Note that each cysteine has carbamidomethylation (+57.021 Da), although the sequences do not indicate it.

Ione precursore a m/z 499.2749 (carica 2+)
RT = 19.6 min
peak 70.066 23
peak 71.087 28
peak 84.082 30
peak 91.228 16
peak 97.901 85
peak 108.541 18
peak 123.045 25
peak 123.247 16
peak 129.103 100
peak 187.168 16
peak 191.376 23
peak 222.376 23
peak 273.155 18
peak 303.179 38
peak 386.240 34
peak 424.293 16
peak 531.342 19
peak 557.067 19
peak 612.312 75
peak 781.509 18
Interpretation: SGKLPPDQR
Assignment confidence: 0.90
Molecular formula: C42H72N14O14 | Precursor error: +0.0 ppm | Explained intensity: 34% | Bonds covered: 3 of 8 | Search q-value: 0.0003 | Observed mass: 996.535 Da
Interpreted peaks: {"Imm-P": 70.07, "Imm-K-NH3": 84.08, "b3": 273.16, "y2": 303.18, "b4": 386.24, "y5": 612.31}

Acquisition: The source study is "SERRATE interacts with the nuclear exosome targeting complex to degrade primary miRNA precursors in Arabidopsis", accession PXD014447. The origin of the sample is Arabidopsis thaliana. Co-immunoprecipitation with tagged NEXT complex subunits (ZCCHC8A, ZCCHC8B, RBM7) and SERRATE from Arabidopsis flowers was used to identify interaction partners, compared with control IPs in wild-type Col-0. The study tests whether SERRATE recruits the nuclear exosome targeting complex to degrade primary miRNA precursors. Proteolytic enzyme: trypsin. Analysis was carried out on Q Exactive.